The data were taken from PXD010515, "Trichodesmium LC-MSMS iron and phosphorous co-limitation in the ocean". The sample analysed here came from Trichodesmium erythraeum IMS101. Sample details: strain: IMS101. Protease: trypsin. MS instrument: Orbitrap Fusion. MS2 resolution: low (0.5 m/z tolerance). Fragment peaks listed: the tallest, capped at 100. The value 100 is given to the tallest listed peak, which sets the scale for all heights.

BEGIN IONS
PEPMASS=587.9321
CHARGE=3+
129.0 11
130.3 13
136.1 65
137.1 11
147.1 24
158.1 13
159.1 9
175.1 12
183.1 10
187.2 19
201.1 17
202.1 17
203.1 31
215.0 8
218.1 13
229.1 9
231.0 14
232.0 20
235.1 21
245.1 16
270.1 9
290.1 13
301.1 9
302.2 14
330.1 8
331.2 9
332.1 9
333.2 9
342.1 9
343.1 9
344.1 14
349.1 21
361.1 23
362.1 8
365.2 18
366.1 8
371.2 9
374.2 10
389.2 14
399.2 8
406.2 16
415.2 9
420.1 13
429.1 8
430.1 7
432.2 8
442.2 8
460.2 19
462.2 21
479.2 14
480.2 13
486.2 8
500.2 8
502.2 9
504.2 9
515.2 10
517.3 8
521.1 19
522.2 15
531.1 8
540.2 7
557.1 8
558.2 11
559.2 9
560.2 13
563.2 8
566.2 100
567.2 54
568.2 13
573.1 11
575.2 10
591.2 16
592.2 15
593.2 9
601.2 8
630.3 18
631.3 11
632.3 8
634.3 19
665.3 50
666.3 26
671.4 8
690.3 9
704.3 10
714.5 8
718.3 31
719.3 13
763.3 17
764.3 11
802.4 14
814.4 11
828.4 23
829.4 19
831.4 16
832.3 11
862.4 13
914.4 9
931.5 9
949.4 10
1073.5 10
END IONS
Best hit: MVAC[Carbamidomethyl]EVDEYVSNFAK [0.99]
Elemental formula: C76H116N18O26S2 | Mass error: -0.3 ppm | Explained intensity: 32% | Bonds covered: 12 of 14 | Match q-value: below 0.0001 | Residues the ladder does not order: M1-V2, D7-E8
Fragment matches:
- imm Y, 136.1
- y1, 147.1
- y2-NH3, 201.1
- a2, 203.1
- y2, 218.1
- b2, 231.0
- b3, 302.2
- y3, 365.2
- b4, 462.2
- y4, 479.2
- b9-H2O++, 540.2
- a5, 563.2
- y5, 566.2
- b5, 591.2
- y6, 665.3
- y6 iso1, 666.3
- b6, 690.3
- y7, 828.4